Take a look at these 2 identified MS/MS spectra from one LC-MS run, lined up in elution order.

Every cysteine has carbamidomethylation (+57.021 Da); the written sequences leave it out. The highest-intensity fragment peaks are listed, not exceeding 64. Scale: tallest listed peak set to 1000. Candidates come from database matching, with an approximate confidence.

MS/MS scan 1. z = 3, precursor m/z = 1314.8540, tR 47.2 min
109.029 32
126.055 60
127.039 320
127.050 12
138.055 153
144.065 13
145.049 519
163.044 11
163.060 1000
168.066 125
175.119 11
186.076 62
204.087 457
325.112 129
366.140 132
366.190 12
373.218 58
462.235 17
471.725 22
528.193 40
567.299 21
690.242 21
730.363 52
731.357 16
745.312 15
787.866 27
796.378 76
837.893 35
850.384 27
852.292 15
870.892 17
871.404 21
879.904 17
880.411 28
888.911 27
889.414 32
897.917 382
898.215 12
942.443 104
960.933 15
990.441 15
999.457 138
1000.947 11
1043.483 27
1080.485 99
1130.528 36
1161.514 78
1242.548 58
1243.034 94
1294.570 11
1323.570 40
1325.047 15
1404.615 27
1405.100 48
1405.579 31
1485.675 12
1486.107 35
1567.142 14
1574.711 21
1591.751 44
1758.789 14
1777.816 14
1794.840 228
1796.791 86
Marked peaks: 175.119 is y1 +R, 373.218 is y3 +PT, 567.299 is y5 +GH, 730.363 is y6 +Y, 942.443 is y8 +PD, 471.725 is y8^2, 1043.483 is y9 +T, 1130.528 is y10 +S, 462.235 is b4, 138.055 is HexNAc fragment, 144.065 is HexNAc fragment, 168.066 is HexNAc-2H2O, 186.076 is HexNAc-H2O, 204.087 is HexNAc, 366.140 is HexHexNAc, 528.193 is Hex2HexNAc, 796.378 is Y0^2, 897.917 is Y1^2, 999.457 is Y2^2, 1080.485 is Y3^2, 1161.514 is Y4^2, 1242.548 is Y5^2, 1591.751 is Y0, 1794.840 is Y1
Rank 1: LAN[Glycan:HexNAc2Hex12]YSTPDYGHPTR (90%)

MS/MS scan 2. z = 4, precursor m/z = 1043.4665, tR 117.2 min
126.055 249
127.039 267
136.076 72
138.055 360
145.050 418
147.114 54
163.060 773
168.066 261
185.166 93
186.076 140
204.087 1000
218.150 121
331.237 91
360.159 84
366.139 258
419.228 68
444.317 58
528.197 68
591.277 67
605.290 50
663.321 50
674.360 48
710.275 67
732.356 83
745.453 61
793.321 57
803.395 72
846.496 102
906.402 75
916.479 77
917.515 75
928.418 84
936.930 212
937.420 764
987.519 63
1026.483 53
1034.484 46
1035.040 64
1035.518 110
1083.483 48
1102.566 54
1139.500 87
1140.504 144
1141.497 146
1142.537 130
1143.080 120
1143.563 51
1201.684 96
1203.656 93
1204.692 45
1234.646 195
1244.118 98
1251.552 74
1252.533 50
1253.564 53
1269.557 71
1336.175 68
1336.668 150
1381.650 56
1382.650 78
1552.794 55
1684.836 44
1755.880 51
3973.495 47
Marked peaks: 147.114 is y1 +K, 218.150 is y2 +A, 331.237 is y3 +I, 444.317 is y4 +L, 745.453 is y7 +SDV, 846.496 is y8 +T, 1552.794 is y15, 674.360 is b6, 803.395 is b7 +E, 916.479 is b8 +L, 987.519 is b9 +A, 138.055 is HexNAc fragment, 168.066 is HexNAc-2H2O, 186.076 is HexNAc-H2O, 204.087 is HexNAc, 366.139 is HexHexNAc, 528.197 is Hex2HexNAc, 1234.646 is Y0^2, 1336.175 is Y1^2, 732.356 is internal-PTYQEL, 136.076 is imm. Y, 1336.668 is Y1^2 isotope
Rank 1: LAPTYQELADTYAN[Glycan:HexNAc2Hex8]ATSDVLIAK (90%)

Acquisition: Enzyme used for proteolysis: trypsin. The spectra were recorded with HCD fragmentation.